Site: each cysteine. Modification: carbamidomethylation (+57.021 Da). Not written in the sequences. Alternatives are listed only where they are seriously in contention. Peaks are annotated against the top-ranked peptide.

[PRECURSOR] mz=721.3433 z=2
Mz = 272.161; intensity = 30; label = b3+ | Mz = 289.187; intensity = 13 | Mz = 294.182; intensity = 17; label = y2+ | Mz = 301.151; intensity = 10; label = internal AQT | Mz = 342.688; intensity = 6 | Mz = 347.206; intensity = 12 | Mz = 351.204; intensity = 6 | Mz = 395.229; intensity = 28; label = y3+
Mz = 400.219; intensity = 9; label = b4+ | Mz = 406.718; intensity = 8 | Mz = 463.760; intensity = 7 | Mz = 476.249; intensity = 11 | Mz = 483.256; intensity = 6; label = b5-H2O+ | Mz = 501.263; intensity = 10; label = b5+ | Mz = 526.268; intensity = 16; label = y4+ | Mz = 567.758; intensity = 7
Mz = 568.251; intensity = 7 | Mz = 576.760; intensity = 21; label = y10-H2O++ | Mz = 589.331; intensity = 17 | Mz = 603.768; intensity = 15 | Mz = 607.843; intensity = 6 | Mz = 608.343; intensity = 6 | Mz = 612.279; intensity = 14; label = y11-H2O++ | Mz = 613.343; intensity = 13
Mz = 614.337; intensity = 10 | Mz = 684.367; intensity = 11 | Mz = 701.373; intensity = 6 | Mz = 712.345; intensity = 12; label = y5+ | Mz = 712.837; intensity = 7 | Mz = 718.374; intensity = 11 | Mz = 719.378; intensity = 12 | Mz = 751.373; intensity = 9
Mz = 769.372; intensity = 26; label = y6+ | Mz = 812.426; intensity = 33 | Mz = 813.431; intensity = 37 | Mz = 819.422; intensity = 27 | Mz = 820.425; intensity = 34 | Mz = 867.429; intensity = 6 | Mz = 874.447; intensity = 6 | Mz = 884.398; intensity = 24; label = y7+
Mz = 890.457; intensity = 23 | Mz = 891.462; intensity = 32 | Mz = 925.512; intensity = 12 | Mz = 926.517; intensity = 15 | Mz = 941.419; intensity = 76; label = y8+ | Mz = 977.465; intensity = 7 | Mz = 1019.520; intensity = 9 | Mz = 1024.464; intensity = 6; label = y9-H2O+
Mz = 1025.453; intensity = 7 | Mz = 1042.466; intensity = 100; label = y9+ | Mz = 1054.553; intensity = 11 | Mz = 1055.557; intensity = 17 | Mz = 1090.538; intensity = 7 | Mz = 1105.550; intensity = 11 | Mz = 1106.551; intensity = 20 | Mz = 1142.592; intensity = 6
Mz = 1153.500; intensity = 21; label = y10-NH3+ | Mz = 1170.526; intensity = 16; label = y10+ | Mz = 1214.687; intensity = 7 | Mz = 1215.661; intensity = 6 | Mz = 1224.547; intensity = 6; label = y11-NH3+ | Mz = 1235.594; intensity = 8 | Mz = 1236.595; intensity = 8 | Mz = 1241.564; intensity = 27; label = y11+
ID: SLAQTGN(+0.98)GWMTFK, probability 99%
Modified residues: deamidation on N7 | Chemical formula: C64H96N16O20S | Precursor error: +0.9 ppm | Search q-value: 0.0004 | Protein's organism: Myxococcus xanthus | Observed mass: 1440.672 Da

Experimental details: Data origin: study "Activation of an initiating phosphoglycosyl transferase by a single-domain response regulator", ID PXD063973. The biological material was derived from Myxococcus xanthus DK 1622. Sample conditions: strain: DK1622 background; material: cells. Proteins were cut into peptides with trypsin. Acquisition: HCD on Orbitrap Exploris 480.